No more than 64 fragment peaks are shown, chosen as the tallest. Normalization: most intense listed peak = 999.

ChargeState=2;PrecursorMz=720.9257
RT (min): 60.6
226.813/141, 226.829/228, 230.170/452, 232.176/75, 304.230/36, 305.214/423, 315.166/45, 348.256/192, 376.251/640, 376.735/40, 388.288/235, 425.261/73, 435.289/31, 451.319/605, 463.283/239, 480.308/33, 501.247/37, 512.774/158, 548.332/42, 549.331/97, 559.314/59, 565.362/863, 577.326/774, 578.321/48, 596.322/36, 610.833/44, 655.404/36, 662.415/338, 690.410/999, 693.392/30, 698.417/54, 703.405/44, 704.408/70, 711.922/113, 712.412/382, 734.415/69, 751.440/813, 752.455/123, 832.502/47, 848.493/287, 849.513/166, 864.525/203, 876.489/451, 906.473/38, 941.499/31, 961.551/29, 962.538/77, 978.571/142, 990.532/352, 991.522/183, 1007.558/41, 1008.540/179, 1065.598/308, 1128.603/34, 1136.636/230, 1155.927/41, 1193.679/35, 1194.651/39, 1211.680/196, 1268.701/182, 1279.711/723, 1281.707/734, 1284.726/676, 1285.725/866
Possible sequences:
* [+304.2071]-ASNLWNK[+304.2071] 0.99
Elemental formula: C53[13C]14H107N13[15N]4O17; Monoisotopic mass: 1439.8382 Da; Matched intensity: 57%; Backbone bonds with an ion: 6 of 6; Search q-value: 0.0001; Precursor neutral mass: 1439.837 Da; Residues whose order the peaks leave open: none
Annotation:
cleaved tag	305.214
SNL internal	315.166
a1+	348.256
b1+	376.251
a2+	435.289
y1+	451.319
b2+	463.283
SNLW internal	501.247
y2-NH3+	548.332
a3+	549.331
b3-H2O+	559.314
y2+	565.362
b3+	577.326
a4+	662.415
b4+	690.410
precursor-H2O++	711.922
precursor-NH3++	712.412
y3-NH3+	734.415
y3+	751.440
a5+	848.493
y4+	864.525
b5+	876.489
y5-NH3+	961.551
a6+	962.538
y5+	978.571
b6+	990.532
y6+	1065.598

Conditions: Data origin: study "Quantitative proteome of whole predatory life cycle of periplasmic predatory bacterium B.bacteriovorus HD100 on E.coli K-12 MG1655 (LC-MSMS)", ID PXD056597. Source organism: Bdellovibrio bacteriovorus HD100. Proteins were cut into peptides with trypsin. Mass spectrometer: Orbitrap Fusion Lumos.